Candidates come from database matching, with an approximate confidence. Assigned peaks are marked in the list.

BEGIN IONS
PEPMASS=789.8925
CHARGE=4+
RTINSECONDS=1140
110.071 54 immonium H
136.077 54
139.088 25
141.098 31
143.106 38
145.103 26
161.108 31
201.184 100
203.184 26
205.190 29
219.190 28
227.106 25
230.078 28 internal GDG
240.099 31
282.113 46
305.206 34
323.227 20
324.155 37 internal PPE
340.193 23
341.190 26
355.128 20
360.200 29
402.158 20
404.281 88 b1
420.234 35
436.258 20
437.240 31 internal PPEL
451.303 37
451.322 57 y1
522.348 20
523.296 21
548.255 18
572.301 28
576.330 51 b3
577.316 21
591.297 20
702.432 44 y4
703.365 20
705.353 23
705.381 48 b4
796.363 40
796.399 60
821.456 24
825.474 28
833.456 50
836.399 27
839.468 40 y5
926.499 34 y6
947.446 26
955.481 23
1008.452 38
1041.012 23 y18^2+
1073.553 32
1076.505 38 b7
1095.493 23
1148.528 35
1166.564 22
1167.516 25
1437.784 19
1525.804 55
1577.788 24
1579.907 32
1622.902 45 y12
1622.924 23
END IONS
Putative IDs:
1. [iTRAQ8plex]-VGDEQNEGDGDGGPPELLFSHGGHK[iTRAQ8plex], probability 0.90
Formula: C121[13C]14H206N38[15N]2O47
Monoisotopic mass: 3155.5369 Da
Error: +1.3 ppm
Bond coverage: 9 of 24
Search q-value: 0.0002

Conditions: Origin (species): Arachis hypogaea. The proteins had been digested by trypsin. Data acquired on TripleTOF 5600.